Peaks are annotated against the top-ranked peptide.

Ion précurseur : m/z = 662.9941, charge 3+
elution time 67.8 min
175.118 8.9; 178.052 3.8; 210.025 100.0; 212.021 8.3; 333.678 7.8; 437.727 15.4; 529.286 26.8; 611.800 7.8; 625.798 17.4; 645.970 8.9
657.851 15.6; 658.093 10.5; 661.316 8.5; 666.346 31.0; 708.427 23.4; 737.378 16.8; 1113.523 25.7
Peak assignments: y1 +R at 175.118; y4 +WAP at 529.286; y5 +H at 666.346; y5^2 at 333.678; y6 +A at 737.378; y7^2 +H at 437.727; b11 at 1113.523; b12^2 +H at 625.798; b13^2 +A at 661.316
Proposed peptides:
1) AGPYRPVGEGEHAHWAPR [good, 90%]
Chemical formula: C89H127N29O24; Precursor mass error: -0.2 ppm; Intensity explained: 47%; Cleavages seen: 5 of 17; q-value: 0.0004; Protein: Cupin fold metalloprotein WbuC cupin domain-containing protein (PP_0748, Q88PV0); Residues: 122-139; Species: Pseudomonas putida

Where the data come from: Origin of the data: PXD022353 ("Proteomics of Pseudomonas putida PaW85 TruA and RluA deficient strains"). Sampled organism(s): Pseudomonas putida KT2440. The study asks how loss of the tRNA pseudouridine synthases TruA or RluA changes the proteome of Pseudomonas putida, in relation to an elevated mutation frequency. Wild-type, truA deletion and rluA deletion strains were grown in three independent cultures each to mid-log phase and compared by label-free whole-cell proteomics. Peptides were produced with trypsin as the protease. Spectra were acquired on LTQ Orbitrap XL.